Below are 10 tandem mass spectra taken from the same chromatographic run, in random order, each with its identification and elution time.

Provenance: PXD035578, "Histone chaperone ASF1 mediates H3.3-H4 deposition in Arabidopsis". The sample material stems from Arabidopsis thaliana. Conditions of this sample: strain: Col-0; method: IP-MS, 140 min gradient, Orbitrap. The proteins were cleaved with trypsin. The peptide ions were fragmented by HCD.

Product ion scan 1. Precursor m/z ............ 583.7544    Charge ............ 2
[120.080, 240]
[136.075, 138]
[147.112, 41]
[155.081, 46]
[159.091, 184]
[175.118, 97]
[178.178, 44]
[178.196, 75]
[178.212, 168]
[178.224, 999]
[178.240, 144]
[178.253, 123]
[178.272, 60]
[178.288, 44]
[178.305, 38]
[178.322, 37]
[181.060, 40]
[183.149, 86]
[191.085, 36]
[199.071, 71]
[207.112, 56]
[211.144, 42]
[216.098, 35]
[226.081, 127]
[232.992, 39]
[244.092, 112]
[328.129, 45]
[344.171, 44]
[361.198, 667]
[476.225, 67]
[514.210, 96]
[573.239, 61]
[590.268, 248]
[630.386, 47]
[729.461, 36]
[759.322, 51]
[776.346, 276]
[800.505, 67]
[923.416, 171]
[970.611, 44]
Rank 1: ENFWNDWR [99%]
Identified fragments:
120.080	Imm-F
159.091	Imm-W
175.118	y1
216.098	a2
226.081	b2-H2O
244.092	b2
344.171	y2-NH3
361.198	y2
476.225	y3
573.239	y4-NH3
590.268	y4
759.322	y5-NH3
776.346	y5
923.416	y6
RT: 89.7 min

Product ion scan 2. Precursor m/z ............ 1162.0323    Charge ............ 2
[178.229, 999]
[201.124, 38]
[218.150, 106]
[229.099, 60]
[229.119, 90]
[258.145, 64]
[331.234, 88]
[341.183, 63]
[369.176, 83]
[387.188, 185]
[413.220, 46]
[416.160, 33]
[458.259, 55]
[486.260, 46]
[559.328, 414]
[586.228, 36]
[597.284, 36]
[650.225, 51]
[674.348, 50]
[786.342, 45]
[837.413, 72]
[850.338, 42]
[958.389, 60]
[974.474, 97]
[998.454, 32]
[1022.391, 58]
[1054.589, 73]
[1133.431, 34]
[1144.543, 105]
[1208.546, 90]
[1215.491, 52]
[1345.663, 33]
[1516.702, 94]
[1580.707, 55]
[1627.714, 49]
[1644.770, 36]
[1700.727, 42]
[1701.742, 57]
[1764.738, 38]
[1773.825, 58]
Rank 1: VETGVEQGDTVSM[Oxidation]HYDPMIAK [99%]
Identified fragments:
201.124	a2
218.150	y2
229.099	internal-PM
229.119	b2
258.145	internal-TGV
331.234	y3
369.176	b4-H2O
387.188	b4
413.220	internal-PMIA
416.160	internal-HYD
458.259	a5
486.260	b5
559.328	y5
597.284	b6-H2O
674.348	y6
837.413	y7
974.474	y8
998.454	b10-H2O
1144.543	y10-CH4SO
1208.546	y10
1516.702	y14-CH4SO
1580.707	y14
1644.770	y15-CH4SO
1764.738	b16
RT: 60.3 min

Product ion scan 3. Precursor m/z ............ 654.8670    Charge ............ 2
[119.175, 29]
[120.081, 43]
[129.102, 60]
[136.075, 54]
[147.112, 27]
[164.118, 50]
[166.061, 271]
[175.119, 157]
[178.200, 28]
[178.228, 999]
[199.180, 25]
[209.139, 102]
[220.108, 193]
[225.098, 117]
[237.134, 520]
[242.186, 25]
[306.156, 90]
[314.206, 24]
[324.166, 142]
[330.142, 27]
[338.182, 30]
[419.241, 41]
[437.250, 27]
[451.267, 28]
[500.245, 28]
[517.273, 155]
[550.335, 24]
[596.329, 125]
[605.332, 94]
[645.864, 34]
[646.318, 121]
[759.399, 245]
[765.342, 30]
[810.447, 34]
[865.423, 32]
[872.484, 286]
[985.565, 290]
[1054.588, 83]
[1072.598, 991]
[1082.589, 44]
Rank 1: VHSLLLEGLGDR [99%]
Identified fragments:
175.119	y1
209.139	a2
225.098	internal-HS
237.134	b2
306.156	b3-H2O
314.206	internal-SLL
324.166	b3
330.142	y3-NH3
338.182	internal-HSL
419.241	b4-H2O
437.250	b4
451.267	internal-HSLL
500.245	y5-NH3
517.273	y5
550.335	b5
596.329	y11-H2O++
605.332	y11++
645.864	precursor-H2O++
646.318	y6
759.399	y7
872.484	y8
985.565	y9
1054.588	y10-H2O
1072.598	y10
RT: 72.7 min

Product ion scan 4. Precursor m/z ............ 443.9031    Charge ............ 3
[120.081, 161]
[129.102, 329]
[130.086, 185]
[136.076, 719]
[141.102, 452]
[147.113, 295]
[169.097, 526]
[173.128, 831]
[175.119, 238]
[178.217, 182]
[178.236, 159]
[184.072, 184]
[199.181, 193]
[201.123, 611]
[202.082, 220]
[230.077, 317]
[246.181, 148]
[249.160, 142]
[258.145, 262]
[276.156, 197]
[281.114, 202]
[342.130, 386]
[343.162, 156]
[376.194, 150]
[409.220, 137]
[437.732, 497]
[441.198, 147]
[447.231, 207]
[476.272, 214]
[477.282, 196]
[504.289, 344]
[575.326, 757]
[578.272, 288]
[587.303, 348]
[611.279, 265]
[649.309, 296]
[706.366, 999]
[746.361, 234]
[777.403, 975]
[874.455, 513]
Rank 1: NDILPAMASNRK [99%]
Identified fragments:
129.102	y1-H2O
130.086	y1-NH3
147.113	y1
202.082	a2
230.077	b2
343.162	b3
437.732	y8++
504.289	y4
575.326	y5
706.366	y6
777.403	y7
874.455	y8
RT: 34.9 min

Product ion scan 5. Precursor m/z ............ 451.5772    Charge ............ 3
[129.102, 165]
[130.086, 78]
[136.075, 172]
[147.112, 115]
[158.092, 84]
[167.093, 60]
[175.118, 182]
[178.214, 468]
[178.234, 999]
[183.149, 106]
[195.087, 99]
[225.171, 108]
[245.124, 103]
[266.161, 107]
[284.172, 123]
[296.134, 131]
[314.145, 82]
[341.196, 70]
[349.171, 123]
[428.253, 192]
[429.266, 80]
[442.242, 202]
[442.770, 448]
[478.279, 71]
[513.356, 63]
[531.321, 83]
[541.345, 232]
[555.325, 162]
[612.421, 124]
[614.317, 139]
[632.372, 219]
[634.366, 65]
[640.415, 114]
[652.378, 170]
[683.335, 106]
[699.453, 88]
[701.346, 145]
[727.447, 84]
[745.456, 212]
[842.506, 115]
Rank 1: KGELEGSPLTGHK [99%]
Identified fragments:
129.102	y1-H2O
130.086	y1-NH3
147.112	y1
266.161	y2-H2O
284.172	y2
296.134	internal-TGH
341.196	y3
428.253	b4
442.242	y4
555.325	y5
614.317	b6
634.366	y6-H2O
652.378	y6
683.335	b7-H2O
701.346	b7
Probable second peptide in the scan: RLTGIVSR (2+, m/z 451.28): y1 175.118, y5 531.321, b5 541.345, y6 632.372, b6 640.415, b7 727.447, y7 745.456
RT: 18.2 min

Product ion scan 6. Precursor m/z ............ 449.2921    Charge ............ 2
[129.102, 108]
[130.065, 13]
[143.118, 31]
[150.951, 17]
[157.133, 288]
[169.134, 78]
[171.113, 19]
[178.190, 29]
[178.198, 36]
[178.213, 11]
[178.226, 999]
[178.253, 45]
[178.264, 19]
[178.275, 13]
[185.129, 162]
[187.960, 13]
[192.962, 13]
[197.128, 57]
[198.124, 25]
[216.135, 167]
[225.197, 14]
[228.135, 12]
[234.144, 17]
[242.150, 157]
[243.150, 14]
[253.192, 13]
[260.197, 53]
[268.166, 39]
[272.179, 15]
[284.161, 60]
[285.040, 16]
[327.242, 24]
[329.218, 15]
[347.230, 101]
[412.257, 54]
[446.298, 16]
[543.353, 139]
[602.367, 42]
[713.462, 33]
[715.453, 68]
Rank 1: ALGLPVSKL [99%]
Identified fragments:
157.133	a2
185.129	b2
242.150	b3
260.197	y2
268.166	internal-GLP
272.179	y5++
284.161	internal-PVS
329.218	y3-H2O
347.230	y3
412.257	internal-PVSK
446.298	y4
543.353	y5
713.462	y7
RT: 81.5 min

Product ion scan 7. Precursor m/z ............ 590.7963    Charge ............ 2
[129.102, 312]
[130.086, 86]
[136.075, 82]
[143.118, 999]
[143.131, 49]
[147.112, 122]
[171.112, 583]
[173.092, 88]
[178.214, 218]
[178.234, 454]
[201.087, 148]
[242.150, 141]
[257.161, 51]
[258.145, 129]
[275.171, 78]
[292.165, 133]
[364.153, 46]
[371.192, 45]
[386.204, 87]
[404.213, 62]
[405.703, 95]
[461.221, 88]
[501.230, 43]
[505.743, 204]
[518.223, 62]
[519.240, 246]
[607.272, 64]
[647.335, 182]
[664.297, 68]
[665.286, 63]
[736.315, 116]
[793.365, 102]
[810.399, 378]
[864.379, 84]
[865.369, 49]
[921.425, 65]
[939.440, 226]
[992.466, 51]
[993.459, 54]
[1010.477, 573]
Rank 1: AVAEYKDEQK [99%]
Identified fragments:
129.102	y1-H2O
130.086	y1-NH3
136.075	Imm-Y
143.118	a2
147.112	y1
171.112	b2
173.092	internal-AE-CO
201.087	internal-AE
242.150	b3
257.161	y2-H2O
258.145	y2-NH3
275.171	y2
292.165	internal-YK
364.153	internal-AEY
371.192	b4
386.204	y3-H2O
404.213	y3
405.703	y6++
461.221	y7-H2O++
501.230	y4-H2O
505.743	y8++
519.240	y4
647.335	y5
793.365	y6-NH3
810.399	y6
921.425	y7-H2O
939.440	y7
992.466	y8-H2O
993.459	y8-NH3
1010.477	y8
RT: 8.7 min

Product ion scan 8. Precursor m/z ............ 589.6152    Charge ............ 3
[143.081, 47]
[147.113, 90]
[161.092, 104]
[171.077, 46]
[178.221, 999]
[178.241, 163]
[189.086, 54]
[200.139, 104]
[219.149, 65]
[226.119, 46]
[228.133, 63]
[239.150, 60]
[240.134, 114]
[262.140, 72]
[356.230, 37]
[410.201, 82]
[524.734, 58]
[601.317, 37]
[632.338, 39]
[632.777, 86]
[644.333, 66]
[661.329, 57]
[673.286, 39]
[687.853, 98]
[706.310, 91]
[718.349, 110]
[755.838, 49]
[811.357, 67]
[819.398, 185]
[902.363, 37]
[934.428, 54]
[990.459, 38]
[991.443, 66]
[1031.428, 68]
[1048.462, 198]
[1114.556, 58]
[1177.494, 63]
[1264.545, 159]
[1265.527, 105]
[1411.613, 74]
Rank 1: KQVFSEGGDTGNREDK [99%]
Identified fragments:
147.113	y1
200.139	internal-QV-CO
228.133	internal-QV
239.150	b2-H2O
240.134	b2-NH3
262.140	y2
356.230	b3
410.201	y7++
524.734	y10++
632.777	y12++
661.329	y5
706.310	y13++
718.349	y6
755.838	y14++
811.357	y15-NH3++
819.398	y7
934.428	y8
991.443	y9
1031.428	y10-NH3
1048.462	y10
1177.494	y11
1264.545	y12
1411.613	y13
RT: 11.8 min

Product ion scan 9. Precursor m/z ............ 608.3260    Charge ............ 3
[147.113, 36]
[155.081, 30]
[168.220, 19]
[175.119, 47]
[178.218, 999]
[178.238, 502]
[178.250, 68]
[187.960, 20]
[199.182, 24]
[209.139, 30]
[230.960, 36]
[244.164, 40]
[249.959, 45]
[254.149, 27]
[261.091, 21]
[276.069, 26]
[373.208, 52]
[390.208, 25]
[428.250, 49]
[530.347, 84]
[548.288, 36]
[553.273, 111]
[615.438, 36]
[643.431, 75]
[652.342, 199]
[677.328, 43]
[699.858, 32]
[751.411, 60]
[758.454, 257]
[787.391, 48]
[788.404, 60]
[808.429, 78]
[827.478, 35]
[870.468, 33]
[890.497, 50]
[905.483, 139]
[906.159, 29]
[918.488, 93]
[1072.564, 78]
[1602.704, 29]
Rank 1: RIFLIDC[Carbamidomethyl]PGVVYQSR [99%]
Identified fragments:
175.119	y1
254.149	internal-PGV
390.208	y3
530.347	b4
553.273	y4
615.438	a5
643.431	b5
652.342	y5
751.411	y6
758.454	b6
808.429	y7
890.497	a7
905.483	y8
918.488	b7
1072.564	b9
RT: 86.3 min

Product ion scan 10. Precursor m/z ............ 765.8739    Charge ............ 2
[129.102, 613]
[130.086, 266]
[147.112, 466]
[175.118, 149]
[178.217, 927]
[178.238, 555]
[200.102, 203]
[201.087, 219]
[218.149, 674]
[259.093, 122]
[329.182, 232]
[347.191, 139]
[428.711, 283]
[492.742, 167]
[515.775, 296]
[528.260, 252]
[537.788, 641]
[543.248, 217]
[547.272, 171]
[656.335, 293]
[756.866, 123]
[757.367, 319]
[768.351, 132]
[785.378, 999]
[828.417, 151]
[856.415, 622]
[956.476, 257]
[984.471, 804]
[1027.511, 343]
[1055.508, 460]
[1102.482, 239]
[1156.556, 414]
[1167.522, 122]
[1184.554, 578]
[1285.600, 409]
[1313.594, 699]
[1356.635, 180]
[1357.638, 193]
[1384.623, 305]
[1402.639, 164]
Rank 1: RQEELEAQAEEAK [99%]
Identified fragments:
129.102	y1-H2O
130.086	y1-NH3
147.112	y1
200.102	internal-AQ
201.087	internal-EA
218.149	y2
259.093	internal-EE
329.182	y3-H2O
347.191	y3
428.711	b7++
492.742	b8++
528.260	b9++
543.248	b4
547.272	y5
656.335	b5
756.866	precursor-H2O++
757.367	precursor-NH3++
768.351	b6-NH3
785.378	b6
828.417	a7
856.415	b7
956.476	a8
984.471	b8
1027.511	a9
1055.508	b9
1156.556	a10
1167.522	b10-NH3
1184.554	b10
1285.600	a11
1313.594	b11
1356.635	y12-H2O
1357.638	y12-H2O M+1
1384.623	b12
RT: 20.8 min